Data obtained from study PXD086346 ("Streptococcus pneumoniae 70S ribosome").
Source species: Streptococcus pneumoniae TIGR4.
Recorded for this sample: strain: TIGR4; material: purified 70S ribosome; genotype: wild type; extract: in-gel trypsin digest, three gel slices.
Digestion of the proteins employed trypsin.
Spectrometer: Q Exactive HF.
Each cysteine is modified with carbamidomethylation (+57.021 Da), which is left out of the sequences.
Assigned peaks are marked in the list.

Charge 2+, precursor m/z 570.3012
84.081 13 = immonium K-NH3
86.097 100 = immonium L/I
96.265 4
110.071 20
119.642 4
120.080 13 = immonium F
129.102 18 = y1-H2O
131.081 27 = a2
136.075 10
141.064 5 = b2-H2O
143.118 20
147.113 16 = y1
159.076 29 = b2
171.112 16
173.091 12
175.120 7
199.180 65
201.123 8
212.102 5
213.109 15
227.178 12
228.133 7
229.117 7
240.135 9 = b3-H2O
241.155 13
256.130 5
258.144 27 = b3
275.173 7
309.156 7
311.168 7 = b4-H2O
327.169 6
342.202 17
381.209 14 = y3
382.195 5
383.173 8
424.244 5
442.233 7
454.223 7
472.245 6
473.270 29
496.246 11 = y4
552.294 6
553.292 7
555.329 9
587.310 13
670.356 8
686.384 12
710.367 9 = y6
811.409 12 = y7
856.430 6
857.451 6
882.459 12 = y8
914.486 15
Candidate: SAVATTIDSFK [very strong, 99%]
Mods: none; Formula: C50H82N12O18; Precursor mass error: +0.7 ppm; Backbone bonds with an ion: 7 of 10; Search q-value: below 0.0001; From protein: Protein DltD (dltD, A0A0H2US53); Position in protein: 34-44; Taxon: Streptococcus pneumoniae; Neutral mass: 1138.588 Da
Likely interfering peptide: LIDIVNPTQK [z=2] - y2 = 275.173, b3 = 342.202, y4 = 473.270, y5 = 587.310, y6 = 686.384, y8 = 914.486